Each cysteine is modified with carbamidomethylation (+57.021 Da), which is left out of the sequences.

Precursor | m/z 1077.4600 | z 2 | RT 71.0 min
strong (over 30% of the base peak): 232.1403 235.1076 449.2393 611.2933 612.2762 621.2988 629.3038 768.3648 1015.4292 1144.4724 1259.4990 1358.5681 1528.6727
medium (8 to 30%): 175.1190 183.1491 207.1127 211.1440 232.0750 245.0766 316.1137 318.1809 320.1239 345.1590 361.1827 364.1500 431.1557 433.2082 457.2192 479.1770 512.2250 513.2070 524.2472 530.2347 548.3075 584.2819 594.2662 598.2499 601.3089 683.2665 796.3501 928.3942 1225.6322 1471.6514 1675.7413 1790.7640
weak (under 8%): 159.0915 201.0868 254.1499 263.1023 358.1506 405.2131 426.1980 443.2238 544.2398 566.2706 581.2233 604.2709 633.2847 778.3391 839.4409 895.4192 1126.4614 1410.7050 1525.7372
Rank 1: YAEDFGLVDESCFPYEGR
Match probability: 99%
Elemental formula: C96H132N22O33S; Mass error: +0.3 ppm; Share of listed intensity explained: 60%; Bond coverage: 16 of 17; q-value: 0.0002; Taxon: Porites lobata; Observed mass: 2152.905 Da
Peak identities: 175.1190 y1; 232.1403 y2; 361.1827 y3; 524.2472 y4; 621.2988 y5; 768.3648 y6; 928.3942 y7; 1015.4292 y8; 1144.4724 y9; 1259.4990 y10; 1358.5681 y11; 1471.6514 y12; 1528.6727 y13; 1675.7413 y14; 1790.7640 y15; 235.1076 b2; 364.1500 b3; 479.1770 b4; 683.2665 b6; 796.3501 b7; 895.4192 b8; 604.2709 y5-NH3; 1126.4614 y9-H2O; 778.3391 b7-H2O; 207.1127 a2; 201.0868 internal-AE; 245.0766 internal-ED; 263.1023 internal-DF; 316.1137 internal-AED; 318.1809 internal-FGL; 320.1239 internal-DFG; 433.2082 internal-DFGL

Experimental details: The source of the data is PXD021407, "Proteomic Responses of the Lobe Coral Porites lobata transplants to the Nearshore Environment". The sample originates from Porites lobata. The sample: material: coral fragment; extract: host S9 post-mitochondrial protein fraction, tryptic digest. The digest was prepared with trypsin. The instrument was Q Exactive, and the fragmentation method was HCD.